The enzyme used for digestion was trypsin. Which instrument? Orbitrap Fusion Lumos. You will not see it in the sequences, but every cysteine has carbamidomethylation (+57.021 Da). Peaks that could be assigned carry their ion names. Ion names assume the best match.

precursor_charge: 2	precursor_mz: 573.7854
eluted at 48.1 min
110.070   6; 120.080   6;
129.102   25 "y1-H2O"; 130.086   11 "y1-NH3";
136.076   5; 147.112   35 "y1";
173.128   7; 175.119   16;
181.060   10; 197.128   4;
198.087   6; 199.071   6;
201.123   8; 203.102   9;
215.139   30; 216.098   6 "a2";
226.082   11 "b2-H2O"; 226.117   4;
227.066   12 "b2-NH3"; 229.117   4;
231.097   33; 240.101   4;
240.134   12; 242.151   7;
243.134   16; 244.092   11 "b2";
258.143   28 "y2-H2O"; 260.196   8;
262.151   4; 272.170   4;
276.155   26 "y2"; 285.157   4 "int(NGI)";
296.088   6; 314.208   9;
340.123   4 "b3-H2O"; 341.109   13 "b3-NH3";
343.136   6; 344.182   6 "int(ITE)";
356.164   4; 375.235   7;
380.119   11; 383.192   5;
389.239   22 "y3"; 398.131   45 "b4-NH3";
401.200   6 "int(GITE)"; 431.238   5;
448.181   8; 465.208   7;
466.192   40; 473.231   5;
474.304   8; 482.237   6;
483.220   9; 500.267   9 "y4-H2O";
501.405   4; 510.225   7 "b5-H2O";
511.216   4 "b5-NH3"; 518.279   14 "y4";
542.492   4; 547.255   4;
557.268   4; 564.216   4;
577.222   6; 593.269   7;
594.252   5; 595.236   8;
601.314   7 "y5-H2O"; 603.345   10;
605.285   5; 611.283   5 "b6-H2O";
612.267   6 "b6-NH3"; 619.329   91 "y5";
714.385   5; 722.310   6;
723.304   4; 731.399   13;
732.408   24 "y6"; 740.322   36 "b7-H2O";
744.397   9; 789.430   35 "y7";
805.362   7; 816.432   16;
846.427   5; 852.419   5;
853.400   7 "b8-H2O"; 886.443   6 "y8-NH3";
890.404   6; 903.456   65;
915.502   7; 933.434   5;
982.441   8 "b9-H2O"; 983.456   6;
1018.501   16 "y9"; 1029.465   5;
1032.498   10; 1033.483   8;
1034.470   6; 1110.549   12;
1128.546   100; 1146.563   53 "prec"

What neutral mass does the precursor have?
1145.556 Da, from (m/z − 1.00728) × 2.

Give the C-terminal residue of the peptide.
Residue: lysine (K).

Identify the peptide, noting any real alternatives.
QDNGITEIEK (0.99)

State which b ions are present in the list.
b2.

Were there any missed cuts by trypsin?
None present.

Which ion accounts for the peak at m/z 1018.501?
m/z 1018.501 represents y9, namely the last 9 residues (DNGITEIEK), charge 1+.